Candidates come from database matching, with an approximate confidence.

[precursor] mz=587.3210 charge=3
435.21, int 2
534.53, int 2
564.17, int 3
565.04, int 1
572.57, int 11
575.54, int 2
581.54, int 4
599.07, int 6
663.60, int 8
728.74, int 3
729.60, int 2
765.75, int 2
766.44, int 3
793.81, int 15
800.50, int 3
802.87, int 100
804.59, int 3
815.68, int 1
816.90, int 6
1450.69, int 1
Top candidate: (tmtpro)-GTTAK(tmtpro)EEMER
P(correct): 99%
Intensity explained: 18%
Backbone bonds with an ion: 4 of 9
Protein: Succinate dehydrogenase cytochrome b560 subunit, mitochondrial (SDHC, Q99643)
Protein positions: 31-40
Protein's organism: Homo sapiens
Precursor neutral mass: 1758.941 Da
Order not shown by the fragments: G1-K5
Explained peaks: b5 2+ at 534.53; precursor-H2O 3+ at 581.54; b7 2+ at 663.60; b8 2+ at 728.74; b9 2+ at 793.81

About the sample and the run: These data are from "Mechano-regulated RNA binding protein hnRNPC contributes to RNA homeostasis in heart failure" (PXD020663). This sample is of Homo sapiens origin. Digested with trypsin. Which instrument and fragmentation? Orbitrap Fusion Lumos and CID. Fragment tolerance: 0.5 m/z.